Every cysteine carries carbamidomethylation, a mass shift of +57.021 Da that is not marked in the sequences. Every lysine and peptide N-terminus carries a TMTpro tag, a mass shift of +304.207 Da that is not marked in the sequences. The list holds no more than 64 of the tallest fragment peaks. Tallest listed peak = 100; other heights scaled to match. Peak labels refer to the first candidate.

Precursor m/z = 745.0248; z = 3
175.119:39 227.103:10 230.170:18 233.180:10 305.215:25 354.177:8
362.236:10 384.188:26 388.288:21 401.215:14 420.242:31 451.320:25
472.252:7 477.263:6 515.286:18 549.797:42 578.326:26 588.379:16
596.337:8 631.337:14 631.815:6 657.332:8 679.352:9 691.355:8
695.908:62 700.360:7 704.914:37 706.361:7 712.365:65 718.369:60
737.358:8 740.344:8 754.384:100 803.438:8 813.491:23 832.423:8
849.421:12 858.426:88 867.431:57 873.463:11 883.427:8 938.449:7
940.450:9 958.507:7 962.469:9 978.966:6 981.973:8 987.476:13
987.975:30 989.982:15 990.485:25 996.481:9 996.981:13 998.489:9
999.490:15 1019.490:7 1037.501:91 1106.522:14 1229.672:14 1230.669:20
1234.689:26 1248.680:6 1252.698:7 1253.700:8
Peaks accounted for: y1 +R at 175.12, y3 +PE at 401.22, y4 +A at 472.25, y7 +GGA at 657.33, y8 +P at 754.38, y9 +E at 883.43, y10 +G at 940.45, y11 +P at 1037.50, b1 +D at 420.24, b2 +G at 477.26, b4 +PG at 631.34, b6 +LE at 873.46, b7^2 +R at 515.29, b11^2 at 740.34, y3-17 at 384.19, y8-17 at 737.36, y11-18 at 1019.49, y12-98 at 1106.52, y13-98^2 at 631.82, y18-98^2 at 858.43, b8-98^2 at 549.80, b11-98^2 at 691.36, b15-98^2 at 832.42, prec-98^3 at 712.37, int(EP) at 227.10, int(PGGAA) at 354.18, cleaved tag at 305.22
Peptide matches: {"DGPGLERS[Phospho]PGEPGGAAPER": "near certain, 99%"}
Mods: phosphorylation on S8 | Molecular formula: C84[13C]7H147N26[15N]2O35P | Theoretical neutral mass: 2232.0497 Da | Error: +1.3 ppm | Bonds covered: 13 of 18 | From protein: NAD-dependent protein deacetylase sirtuin-1 (SIRT1, Q96EB6) | Protein's organism: Homo sapiens | Measured neutral mass: 2232.053 Da

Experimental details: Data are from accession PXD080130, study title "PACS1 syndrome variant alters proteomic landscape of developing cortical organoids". In terms of species, the sample is from Homo sapiens. Sample conditions: material: cortical organoids. Protease used: trypsin. The fragmentation method was HCD, and the measurements were made on Orbitrap Fusion Lumos.